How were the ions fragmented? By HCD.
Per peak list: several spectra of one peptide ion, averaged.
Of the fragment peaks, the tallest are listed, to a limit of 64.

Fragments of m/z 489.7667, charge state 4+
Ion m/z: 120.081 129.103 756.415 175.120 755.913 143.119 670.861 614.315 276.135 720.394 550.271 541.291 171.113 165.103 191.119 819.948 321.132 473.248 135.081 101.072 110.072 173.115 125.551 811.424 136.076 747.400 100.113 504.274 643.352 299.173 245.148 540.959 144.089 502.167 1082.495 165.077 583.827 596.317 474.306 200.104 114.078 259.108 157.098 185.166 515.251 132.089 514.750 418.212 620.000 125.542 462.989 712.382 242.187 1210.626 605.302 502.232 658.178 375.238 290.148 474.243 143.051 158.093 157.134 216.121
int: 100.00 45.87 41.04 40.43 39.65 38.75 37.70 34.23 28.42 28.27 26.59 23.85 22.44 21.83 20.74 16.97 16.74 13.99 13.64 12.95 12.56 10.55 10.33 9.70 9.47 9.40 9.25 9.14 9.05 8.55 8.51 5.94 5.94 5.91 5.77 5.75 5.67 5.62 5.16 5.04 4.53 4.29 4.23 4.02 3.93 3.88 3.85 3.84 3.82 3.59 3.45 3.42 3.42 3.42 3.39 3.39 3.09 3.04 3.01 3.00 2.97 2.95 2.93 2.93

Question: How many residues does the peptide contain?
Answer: It has 17 residues.

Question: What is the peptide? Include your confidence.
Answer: VAFQAVIKAGQYAYRDR (very strong, 99%)

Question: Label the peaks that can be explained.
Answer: [(175.120, "y1+"), (290.148, "y2+"), (514.750, "y8++"), (550.271, "y9++"), (614.315, "y10++"), (670.861, "y11++"), (720.394, "y12++"), (504.274, "y13+++"), (819.948, "y14++"), (171.113, "b2+"), (755.913, "b14++"), (158.093, "y1-NH3+"), (1082.495, "y9-NH3+"), (811.424, "y14-NH3++"), (747.400, "b14-NH3++"), (143.119, "a2+"), (200.104, "int QA"), (242.187, "int IK"), (276.135, "int FQ"), (299.173, "int QAV"), (418.212, "int AFQA"), (101.072, "Q immonium"), (120.081, "F immonium"), (136.076, "Y immonium"), (515.251, "y8++ isotope"), (756.415, "b14++ isotope")]

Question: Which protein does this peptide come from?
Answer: Large ribosomal subunit protein bL20 (rplT, P0A7L3), residues 34 to 50.

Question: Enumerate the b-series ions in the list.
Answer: b2 and b14.